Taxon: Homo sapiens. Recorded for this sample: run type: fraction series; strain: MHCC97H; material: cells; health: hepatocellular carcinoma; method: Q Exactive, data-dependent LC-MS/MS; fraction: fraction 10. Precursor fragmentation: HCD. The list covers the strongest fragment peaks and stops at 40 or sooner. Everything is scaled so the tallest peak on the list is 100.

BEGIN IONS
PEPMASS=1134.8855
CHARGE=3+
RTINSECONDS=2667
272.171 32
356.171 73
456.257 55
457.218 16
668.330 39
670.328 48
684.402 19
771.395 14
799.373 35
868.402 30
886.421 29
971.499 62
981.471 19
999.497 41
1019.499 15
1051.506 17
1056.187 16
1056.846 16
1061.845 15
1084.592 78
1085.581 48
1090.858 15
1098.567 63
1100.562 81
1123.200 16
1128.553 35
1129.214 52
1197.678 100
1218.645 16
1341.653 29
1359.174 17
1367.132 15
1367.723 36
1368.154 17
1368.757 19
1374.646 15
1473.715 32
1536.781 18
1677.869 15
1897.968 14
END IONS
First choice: FAHTNVESLVNEYDDNGEGIILFRPSHLTN as its M+1 isotope (favoured, 75%); FAHTNVESLVNEYDDN[+0.9840]GEGIILFRPSHLTN (outside chance, 15%)
Either deamidation, or the instrument picked a heavier isotope.
Observed mass: 3401.635 Da (M+1 peak)
Explained peaks (top candidate): 668.330 is y6, 971.499 is y8, 1084.592 is y9, 1197.678 is y10, 684.402 is y12(2+), 1897.968 is y17, 356.171 is b3, 457.218 is b4, 670.328 is b6, 799.373 is b7, 886.421 is b8, 999.497 is b9, 1098.567 is b10, 1341.653 is b12, 868.402 is b8-H2O, 981.471 is b9-H2O, 1128.553 is precursor-H2O(3+)